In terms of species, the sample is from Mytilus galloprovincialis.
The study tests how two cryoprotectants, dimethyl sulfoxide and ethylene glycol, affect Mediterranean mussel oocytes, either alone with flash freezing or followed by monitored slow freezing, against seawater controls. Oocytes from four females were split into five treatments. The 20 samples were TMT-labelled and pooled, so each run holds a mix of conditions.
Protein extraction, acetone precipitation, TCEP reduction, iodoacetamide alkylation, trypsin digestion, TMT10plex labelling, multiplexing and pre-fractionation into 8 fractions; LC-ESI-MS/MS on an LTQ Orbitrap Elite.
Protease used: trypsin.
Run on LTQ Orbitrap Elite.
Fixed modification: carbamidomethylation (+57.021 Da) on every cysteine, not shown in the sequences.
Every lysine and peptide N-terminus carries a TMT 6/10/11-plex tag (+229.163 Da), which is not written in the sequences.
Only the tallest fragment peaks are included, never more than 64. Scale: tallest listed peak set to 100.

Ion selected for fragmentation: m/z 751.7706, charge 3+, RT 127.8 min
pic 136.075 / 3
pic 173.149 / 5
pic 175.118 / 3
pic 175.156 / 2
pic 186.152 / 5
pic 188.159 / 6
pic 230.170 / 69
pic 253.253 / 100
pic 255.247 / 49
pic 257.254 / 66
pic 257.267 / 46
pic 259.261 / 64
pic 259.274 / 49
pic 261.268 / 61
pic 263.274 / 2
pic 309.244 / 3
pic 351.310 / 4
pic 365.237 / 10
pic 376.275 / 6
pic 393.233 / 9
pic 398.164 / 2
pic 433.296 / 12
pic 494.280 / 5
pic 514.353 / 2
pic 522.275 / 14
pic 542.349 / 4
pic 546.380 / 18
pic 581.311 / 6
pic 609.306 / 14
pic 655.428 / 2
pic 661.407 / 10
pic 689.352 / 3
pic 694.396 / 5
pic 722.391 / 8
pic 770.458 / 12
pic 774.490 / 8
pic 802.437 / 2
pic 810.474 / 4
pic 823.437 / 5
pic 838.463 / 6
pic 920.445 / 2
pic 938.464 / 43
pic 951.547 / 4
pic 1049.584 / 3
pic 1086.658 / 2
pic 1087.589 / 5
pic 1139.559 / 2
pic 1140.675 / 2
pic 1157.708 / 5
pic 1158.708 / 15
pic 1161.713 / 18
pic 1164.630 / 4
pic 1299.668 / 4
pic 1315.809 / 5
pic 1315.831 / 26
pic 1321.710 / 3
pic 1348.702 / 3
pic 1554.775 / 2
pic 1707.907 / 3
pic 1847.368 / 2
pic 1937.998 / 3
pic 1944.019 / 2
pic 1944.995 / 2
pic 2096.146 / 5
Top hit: YESLTDPSKLDLGK
Confidence in the match: very strong, 99%
Mods: only the fixed ones
Elemental formula: C93[13C]12H172N19[15N]3O31
Precursor mass error: +1.2 ppm
Cleavages seen: 11 of 13
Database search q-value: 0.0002
Neutral mass: 2252.290 Da
Residues the ladder does not order: P7-K9
Labelled peaks: whole tag = 230.170, b6 = 938.464, y8 = 1315.831, y3 = 546.380, b3 = 609.306, b2 = 522.275, y2 = 433.296, int PSKLD = 770.458, a1 = 365.237, y4 = 661.407, b1 = 393.233, b4 = 722.391, y5 = 774.490, a3 = 581.311, y1 = 376.275, b5 = 823.437, a2 = 494.280, a4 = 694.396, int PSK = 542.349, immonium Y = 136.075, b11 = 1707.907, int PSKL = 655.428